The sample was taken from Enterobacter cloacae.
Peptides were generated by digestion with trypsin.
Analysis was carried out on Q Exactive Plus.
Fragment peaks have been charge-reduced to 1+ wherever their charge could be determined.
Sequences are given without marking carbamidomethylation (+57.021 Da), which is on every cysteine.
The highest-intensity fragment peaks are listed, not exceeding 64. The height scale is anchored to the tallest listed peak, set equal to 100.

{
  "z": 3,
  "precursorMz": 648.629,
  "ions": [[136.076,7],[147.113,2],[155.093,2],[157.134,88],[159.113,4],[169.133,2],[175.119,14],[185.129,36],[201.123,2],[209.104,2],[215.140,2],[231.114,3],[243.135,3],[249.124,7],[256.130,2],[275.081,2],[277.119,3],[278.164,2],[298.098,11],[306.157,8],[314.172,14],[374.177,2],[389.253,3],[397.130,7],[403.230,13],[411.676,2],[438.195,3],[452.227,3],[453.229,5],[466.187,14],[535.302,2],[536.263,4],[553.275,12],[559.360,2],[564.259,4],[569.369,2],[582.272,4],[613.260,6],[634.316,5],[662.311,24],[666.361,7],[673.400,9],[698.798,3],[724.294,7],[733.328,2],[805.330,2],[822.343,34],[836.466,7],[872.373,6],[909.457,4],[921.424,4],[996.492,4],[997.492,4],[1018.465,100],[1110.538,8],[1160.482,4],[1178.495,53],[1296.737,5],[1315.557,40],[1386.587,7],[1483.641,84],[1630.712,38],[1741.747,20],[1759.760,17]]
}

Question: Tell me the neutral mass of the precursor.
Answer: The neutral mass is 1942.865 Da, from (m/z − 1.00728) × 3.

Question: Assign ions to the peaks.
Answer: 175.119 y1 +R | 403.230 y3 +VE | 662.311 y6 +GSD | 822.343 y7 +C | 411.676 y7^2 | 1018.465 y9 +PV | 1178.495 y10 +C | 1315.557 y11 +H | 1386.587 y12 +A | 1483.641 y13 +P | 1630.712 y14 +F | 1759.760 y15 +E | 185.129 b2 +AI | 314.172 b3 +E | 1160.482 y10-18 | 1741.747 y15-18 | 157.134 a2 | 209.104 internal-AH | 215.140 internal-IE-28 | 243.135 internal-IE | 249.124 internal-EF-28 | 277.119 internal-EF | 298.098 internal-HC | 306.157 internal-PAH | 466.187 internal-PAHC

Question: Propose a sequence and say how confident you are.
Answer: AIEFPAHCPVCGSDVER (99%)

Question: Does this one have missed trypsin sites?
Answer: The peptide contains none.

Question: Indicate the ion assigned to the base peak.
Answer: m/z 1018.465, ion y9, the last 9 residues (PVCGSDVER), charge 1+.

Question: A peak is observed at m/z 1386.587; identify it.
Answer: m/z 1386.587, ion y12, the last 12 residues (AHCPVCGSDVER), charge 1+.

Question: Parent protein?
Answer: DNA ligase (ligA, A0ABD0BSI7), residues 401 to 417.